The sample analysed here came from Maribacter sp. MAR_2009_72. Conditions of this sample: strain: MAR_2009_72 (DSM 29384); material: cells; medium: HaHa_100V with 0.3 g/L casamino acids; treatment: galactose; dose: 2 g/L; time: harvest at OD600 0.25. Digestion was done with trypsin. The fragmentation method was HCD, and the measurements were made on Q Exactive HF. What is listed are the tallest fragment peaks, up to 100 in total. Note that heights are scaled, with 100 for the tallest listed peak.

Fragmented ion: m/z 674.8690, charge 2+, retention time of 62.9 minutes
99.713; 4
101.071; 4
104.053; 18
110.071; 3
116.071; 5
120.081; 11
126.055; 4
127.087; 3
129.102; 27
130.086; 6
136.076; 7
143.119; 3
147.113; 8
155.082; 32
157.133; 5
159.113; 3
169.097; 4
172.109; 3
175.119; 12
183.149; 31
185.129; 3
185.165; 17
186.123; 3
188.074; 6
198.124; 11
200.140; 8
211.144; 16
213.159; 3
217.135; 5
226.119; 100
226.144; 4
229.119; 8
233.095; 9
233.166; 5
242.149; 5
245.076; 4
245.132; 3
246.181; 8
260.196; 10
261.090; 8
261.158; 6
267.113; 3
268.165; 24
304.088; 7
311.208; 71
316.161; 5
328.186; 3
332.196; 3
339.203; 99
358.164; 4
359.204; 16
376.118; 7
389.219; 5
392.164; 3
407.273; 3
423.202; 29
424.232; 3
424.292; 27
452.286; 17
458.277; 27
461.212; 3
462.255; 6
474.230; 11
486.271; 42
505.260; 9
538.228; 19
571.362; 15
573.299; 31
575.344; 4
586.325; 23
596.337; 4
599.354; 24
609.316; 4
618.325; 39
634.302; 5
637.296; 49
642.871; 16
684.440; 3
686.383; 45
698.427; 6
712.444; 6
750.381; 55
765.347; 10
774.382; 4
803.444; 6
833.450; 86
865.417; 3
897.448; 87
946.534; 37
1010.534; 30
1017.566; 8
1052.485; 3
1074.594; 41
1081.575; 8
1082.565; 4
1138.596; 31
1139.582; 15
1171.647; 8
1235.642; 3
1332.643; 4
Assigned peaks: [(175.119, "y1"), (423.202, "y3"), (538.228, "y4"), (637.296, "y5"), (750.381, "y6"), (897.448, "y7"), (1010.534, "y8"), (1081.575, "y9"), (1138.596, "y10"), (1235.642, "y11"), (618.325, "y11²⁺"), (211.144, "b2"), (268.165, "b3"), (339.203, "b4"), (452.286, "b5"), (599.354, "b6"), (712.444, "b7"), (359.204, "y3-CH4SO"), (474.230, "y4-CH4SO"), (573.299, "y5-CH4SO"), (686.383, "y6-CH4SO"), (833.450, "y7-CH4SO"), (946.534, "y8-CH4SO"), (1017.566, "y9-CH4SO"), (1074.594, "y10-CH4SO"), (1171.647, "y11-CH4SO"), (586.325, "y11-CH4SO²⁺"), (609.316, "y11-H2O²⁺"), (183.149, "a2"), (311.208, "a4"), (424.292, "a5"), (571.362, "a6"), (684.440, "a7"), (642.871, "prec-CH4SO²⁺"), (226.119, "internal PGA"), (242.149, "internal GAL"), (328.186, "internal IVD"), (332.196, "internal ALF"), (389.219, "internal GALF"), (486.271, "internal PGALF"), (104.053, "M immonium"), (120.081, "F immonium")]
Assignment: LPGALFIVDTM[Oxidation]R
Confidence: 99%
Mods: oxidation on M11
Chemical formula: C61H101N15O17S
Calculated monoisotopic mass: 1347.7221 Da
Precursor error: +1.0 ppm
Explained intensity: 76%
Bond coverage: 10 of 11
Order taken from the database: T10-M11